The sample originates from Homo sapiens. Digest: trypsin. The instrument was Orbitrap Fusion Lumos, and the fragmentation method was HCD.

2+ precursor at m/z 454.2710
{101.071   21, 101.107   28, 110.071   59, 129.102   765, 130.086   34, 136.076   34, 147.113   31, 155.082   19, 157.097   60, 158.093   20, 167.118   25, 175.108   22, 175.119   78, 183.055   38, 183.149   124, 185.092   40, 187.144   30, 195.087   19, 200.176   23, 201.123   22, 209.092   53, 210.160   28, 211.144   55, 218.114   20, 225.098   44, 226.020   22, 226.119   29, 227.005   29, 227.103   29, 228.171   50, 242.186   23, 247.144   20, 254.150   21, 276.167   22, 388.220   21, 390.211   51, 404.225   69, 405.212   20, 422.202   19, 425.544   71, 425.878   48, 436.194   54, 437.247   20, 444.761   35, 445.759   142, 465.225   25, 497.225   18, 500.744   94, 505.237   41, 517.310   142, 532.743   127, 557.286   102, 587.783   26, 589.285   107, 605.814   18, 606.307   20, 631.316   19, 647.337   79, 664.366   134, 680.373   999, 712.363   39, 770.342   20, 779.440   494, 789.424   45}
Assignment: KVYIQTR 0.99
Chemical formula: C41H70N12O11 | Precursor mass error: -1.4 ppm | Matched intensity: 44% | Cleavages seen: 6 of 6 | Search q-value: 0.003 | Protein: ADAMTS-like protein 1 (ADAMTSL1, Q8N6G6) | Position in protein: 868-874 | Neutral mass: 906.527 Da
Peak labels:
imm(Q)	101.071
a1	101.107
imm(Y)	136.076
y1-NH3	158.093
y1	175.119
a2	200.176
b2-H2O	210.160
b2-NH3	211.144
b2	228.171
y2	276.167
y3	404.225
internal YIQ	405.212
prec-NH3++	445.759
y4	517.310
y5	680.373
y6	779.440